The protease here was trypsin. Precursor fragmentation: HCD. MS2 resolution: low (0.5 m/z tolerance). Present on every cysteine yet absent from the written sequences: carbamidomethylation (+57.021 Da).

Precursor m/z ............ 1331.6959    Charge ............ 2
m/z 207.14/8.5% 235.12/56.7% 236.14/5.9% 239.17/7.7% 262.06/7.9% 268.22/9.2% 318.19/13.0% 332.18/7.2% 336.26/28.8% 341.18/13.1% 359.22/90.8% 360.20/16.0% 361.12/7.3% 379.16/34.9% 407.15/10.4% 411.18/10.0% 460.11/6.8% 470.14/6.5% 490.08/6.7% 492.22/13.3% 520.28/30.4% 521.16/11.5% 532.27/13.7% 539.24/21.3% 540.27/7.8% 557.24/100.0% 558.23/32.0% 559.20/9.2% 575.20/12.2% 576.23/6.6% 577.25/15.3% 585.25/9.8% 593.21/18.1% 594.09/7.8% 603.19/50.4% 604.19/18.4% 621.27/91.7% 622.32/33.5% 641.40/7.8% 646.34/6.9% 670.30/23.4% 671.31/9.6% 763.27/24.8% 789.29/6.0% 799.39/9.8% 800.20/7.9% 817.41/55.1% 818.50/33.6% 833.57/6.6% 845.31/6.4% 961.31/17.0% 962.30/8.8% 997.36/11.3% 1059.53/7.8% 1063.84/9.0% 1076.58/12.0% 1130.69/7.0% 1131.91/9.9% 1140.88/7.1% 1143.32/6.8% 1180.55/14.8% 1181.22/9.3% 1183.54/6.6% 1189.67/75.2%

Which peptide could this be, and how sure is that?
* ITAPHTPVPFSPVLEDQYLPTPDK 98%

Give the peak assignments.
262.06,y2
268.22,b3-H2O
341.18,y3-H2O
359.22,y3
360.20,y3+i
460.11,y4
492.22,a5
520.28,b5
521.16,b5+i
539.24,y5-H2O
557.24,y5
558.23,y5+i
593.21,a6
603.19,b6-H2O
604.19,b6-H2O+i
621.27,b6
622.32,b6+i
670.30,y6
671.31,y6+i
789.29,a8
799.39,b8-H2O
817.41,b8
818.50,b8+i
833.57,y7
961.31,y8
962.30,y8+i
1059.53,y9-NH3
1076.58,y9
1130.69,b11-H2O

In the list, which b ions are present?
b5, b6 and b8.

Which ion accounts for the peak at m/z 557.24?
mz=557.24; ion=y5; description=the last 5 residues (PTPDK), charge 1+

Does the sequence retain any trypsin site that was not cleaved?
The peptide contains none.

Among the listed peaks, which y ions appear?
y2, y3, y4, y5, y6, y7, y8 and y9.